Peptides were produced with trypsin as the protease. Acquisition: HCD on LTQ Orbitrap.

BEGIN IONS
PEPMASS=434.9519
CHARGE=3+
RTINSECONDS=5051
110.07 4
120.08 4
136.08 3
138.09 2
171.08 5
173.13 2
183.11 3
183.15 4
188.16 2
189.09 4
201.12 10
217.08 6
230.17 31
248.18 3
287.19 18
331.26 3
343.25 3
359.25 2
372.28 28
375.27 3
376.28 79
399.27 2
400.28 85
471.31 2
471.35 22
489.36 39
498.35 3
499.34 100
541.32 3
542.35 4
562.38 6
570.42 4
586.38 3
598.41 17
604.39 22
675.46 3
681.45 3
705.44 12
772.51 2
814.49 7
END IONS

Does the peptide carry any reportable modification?
Yes, it is modified: a TMT 6/10/11-plex tag on the N-terminus and a TMT 6/10/11-plex tag on K8.

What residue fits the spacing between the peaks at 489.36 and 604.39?
Gap: 115.03 | Match: aspartate (D) | Residue mass: 115.03

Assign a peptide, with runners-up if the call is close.
- [TMT6plex]-GLVVTDLK[TMT6plex] 99%

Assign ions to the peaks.
173.13 → int(VT-CO)
183.11 → int(VT-H2O)
189.09 → int(TD-CO)
201.12 → int(VT)
217.08 → int(TD)
230.17 → cleaved tag
287.19 → b1
359.25 → y1-NH3
372.28 → a2
376.28 → y1
400.28 → b2
471.35 → a3
489.36 → y2
499.34 → b3
570.42 → a4
586.38 → y3-H2O
598.41 → b4
604.39 → y3
681.45 → b5-H2O
705.44 → y4
814.49 → b6

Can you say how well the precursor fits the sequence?
The calculated m/z is 434.9514, so the error is +1.1 ppm.

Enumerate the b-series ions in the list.
b1, b2, b3, b4 and b6.

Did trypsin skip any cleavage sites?
No, none.